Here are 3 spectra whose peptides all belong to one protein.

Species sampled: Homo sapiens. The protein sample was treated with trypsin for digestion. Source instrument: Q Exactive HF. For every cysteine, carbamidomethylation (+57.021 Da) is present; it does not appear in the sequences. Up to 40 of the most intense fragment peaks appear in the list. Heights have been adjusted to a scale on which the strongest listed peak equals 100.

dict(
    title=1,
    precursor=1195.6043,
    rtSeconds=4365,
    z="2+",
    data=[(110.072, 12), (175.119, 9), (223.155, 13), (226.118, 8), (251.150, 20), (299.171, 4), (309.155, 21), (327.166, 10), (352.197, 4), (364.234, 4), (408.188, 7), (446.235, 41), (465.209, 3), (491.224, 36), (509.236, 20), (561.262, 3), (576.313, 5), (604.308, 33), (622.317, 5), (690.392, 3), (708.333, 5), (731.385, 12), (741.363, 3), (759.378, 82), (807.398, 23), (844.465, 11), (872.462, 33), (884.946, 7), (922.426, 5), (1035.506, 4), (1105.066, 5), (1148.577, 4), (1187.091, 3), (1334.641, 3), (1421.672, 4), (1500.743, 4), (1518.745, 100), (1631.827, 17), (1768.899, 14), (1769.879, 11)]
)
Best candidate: (pyro)-QAPQTIHLPSGEILDVFDAAER
Certainty: 99%
Fragment annotation:
- imm(H), 110.07
- y1, 175.12
- int(IH-CO), 223.16
- int(PQ), 226.12
- int(IH), 251.15
- int(PQT-H2O), 309.16
- int(PQT), 327.17
- int(TIH), 352.20
- int(IHL), 364.23
- b4, 408.19
- y4, 446.24
- b5-H2O, 491.22
- b5, 509.24
- y5, 561.26
- b6-H2O, 604.31
- b6, 622.32
- int(PQTIHL), 690.39
- y6, 708.33
- a7, 731.39
- b7-H2O, 741.36
- b7, 759.38
- y7, 807.40
- a8, 844.47
- b8, 872.46
- y16^2, 884.95
- y8, 922.43
- y9, 1035.51
- prec-NH3^2, 1187.09
- y14-H2O, 1500.74
- y14, 1518.75
- y15, 1631.83
- y16, 1768.90

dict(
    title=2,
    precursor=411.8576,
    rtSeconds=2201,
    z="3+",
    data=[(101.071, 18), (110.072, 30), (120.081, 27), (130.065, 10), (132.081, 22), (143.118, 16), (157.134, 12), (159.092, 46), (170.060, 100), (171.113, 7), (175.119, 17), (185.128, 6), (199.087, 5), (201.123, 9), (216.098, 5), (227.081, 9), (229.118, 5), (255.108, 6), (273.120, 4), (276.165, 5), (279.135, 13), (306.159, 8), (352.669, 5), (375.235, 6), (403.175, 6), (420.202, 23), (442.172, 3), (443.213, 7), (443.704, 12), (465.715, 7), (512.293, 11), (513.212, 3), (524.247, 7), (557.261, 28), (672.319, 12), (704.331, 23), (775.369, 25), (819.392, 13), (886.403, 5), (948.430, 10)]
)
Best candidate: WGSQAFHNMR
Certainty: 99%
Fragment annotation:
- imm(Q), 101.07
- imm(H), 110.07
- imm(F), 120.08
- imm(W), 159.09
- y1, 175.12
- int(SQ), 216.10
- int(GSQ-H2O), 255.11
- int(GSQ), 273.12
- y4^2, 279.14
- y2, 306.16
- y5^2, 352.67
- y3-NH3, 403.18
- y3, 420.20
- b4-NH3, 442.17
- y7-NH3^2, 443.70
- b5-NH3, 513.21
- y9^2, 524.25
- y4, 557.26
- y5, 704.33
- y6, 775.37
- y7-NH3, 886.40

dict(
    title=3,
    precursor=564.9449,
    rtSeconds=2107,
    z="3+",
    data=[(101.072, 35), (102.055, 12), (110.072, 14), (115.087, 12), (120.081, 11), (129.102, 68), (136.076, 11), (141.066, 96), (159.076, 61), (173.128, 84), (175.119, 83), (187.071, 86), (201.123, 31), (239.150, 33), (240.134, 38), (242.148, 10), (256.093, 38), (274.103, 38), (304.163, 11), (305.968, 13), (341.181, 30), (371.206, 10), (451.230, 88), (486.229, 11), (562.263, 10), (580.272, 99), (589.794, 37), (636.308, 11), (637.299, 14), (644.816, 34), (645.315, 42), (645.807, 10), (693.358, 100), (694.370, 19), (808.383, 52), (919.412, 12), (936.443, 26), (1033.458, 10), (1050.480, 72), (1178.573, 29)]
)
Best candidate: ADSLQKNQDLEFER
Certainty: 99%
Fragment annotation:
- imm(Q), 101.07
- imm(E), 102.06
- imm(F), 120.08
- a2, 159.08
- int(SL-CO), 173.13
- y1, 175.12
- b2, 187.07
- int(SL), 201.12
- int(LQ), 242.15
- b3-H2O, 256.09
- b3, 274.10
- y2, 304.16
- int(QKN), 371.21
- y3, 451.23
- int(KNQD), 486.23
- y4-H2O, 562.26
- y4, 580.27
- y9^2, 589.79
- y10-H2O^2, 644.82
- y10-NH3^2, 645.32
- y5, 693.36
- y6, 808.38
- y7-NH3, 919.41
- y7, 936.44
- y8-NH3, 1033.46
- y8, 1050.48
- y9, 1178.57

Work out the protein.
Cytoplasmic aconitate hydratase (ACO1, P21399).

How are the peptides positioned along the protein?
ADSLQKNQDLEFER (136-149), WGSQAFHNMR (159-168), QAPQTIHLPSGEILDVFDAAER (737-758).

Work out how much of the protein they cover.
Residue count: 46 covered of 889 total (5%).